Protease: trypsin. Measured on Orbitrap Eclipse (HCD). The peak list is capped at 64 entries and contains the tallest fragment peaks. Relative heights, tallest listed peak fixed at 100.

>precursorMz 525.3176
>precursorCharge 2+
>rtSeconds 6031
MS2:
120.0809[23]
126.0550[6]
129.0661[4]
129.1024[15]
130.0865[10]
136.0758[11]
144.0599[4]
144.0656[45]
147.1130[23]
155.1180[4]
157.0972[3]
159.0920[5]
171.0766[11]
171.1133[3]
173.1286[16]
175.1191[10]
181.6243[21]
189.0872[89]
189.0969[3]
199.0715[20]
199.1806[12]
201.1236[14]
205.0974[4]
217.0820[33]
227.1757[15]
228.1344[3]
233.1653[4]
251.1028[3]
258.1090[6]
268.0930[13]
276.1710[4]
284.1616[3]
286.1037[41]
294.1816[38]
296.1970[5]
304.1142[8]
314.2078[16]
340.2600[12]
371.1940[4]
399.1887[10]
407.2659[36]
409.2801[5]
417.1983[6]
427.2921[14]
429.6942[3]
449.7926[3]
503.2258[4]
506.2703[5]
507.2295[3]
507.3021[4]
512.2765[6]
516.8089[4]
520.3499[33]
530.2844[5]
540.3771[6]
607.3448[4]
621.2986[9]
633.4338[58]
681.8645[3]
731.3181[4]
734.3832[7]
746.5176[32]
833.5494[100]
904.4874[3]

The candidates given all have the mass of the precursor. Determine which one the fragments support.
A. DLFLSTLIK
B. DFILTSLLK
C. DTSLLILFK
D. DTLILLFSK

It is C, DTSLLILFK.

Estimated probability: 99%
Marked peaks: 833.5494: y7, 189.0872: a2, 633.4338: y5, 286.1037: b3-H2O, 294.1816: y2, 407.2659: y3, 520.3499: y4, 217.0820: b2, 746.5176: y6, 147.1130: y1, 120.0809: immonium F, 199.0715: b2-H2O, 173.1286: SL-CO internal, 314.2078: SLL internal, 227.1757: LL internal, 129.1024: y1-H2O, 427.2921: SLLI internal, 201.1236: SL internal, 199.1806: LL-CO internal, 340.2600: LLI internal, 399.1887: b4-H2O, 130.0865: y1-NH3, 304.1142: b3, 512.2765: b5-H2O, 417.1983: b4, 530.2844: b5, 296.1970: SLL-H2O internal, 276.1710: y2-H2O